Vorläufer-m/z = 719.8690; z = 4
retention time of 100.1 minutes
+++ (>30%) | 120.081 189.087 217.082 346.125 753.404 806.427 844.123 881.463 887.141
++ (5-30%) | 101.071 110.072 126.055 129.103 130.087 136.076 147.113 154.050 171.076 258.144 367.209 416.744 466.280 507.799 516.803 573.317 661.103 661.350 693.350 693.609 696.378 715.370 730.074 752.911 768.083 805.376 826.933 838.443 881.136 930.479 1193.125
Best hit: RAALPSHVVTMLDNFPTNLHPMSQLS (fairly confident, 85%); else something unlisted (doubtful, 15%)
Modifications: none
Formula: C126H202N36O37S2
Calculated monoisotopic mass: 2875.4473 Da
Matched intensity: 29%
Backbone bonds with an ion: 7 of 25
Species: Mus musculus
Precursor neutral mass: 2875.447 Da
Explained peaks:
- immonium Q, 101.07
- immonium H, 110.07
- immonium F, 120.08
- b7++, 367.21
- b8++, 416.74
- b9++, 466.28
- b10-H2O++, 507.80
- b10++, 516.80
- b11-H2O++, 573.32
- b13++, 696.38
- prec-H2O++++, 715.37
- b14++, 753.40
- b15++, 826.93

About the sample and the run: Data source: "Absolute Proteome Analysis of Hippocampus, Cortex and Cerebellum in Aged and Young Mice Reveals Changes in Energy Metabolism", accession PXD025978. Species of origin: Mus musculus. The sample: strain: C57BL/10J; extract: SDS lysate, MED FASP LysC and trypsin digest. Digested with trypsin. Which instrument and fragmentation? Q Exactive HF and HCD.